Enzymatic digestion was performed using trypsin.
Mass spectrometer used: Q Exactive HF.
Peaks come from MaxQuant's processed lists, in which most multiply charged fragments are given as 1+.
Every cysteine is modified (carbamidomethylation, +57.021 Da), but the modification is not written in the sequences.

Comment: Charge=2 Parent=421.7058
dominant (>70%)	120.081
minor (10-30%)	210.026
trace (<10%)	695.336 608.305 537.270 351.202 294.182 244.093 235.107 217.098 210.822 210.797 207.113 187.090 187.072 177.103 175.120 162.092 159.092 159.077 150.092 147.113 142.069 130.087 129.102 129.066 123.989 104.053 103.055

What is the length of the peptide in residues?
8 amino acid residues.

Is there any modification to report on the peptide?
Yes, the peptide carries deamidation on Q5.

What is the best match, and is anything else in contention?
FSAGQ[+0.9840]GFK [fairly confident, 95%]

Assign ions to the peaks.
{"y1": 147.113, "y2": 294.182, "y3": 351.202, "y5": 537.270, "y6": 608.305, "y7": 695.336, "b2": 235.107, "y1-H2O": 129.102, "y1-NH3": 130.087, "b2-H2O": 217.098, "a2": 207.113, "AG internal": 129.066, "SA internal": 159.077, "GQ[+0.9840] internal": 187.072, "GQ[+0.9840]G internal": 244.093, "imm(F)": 120.081}

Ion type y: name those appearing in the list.
y1, y2, y3, y5, y6 and y7.

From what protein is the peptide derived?
DNA-binding protein HU family (hupB3, Q0K1U9), residues 79 to 86.

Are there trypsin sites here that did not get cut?
None.

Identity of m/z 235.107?
Assignment for m/z 235.107: b2, i.e. the first 2 residues (FS), charge 1+.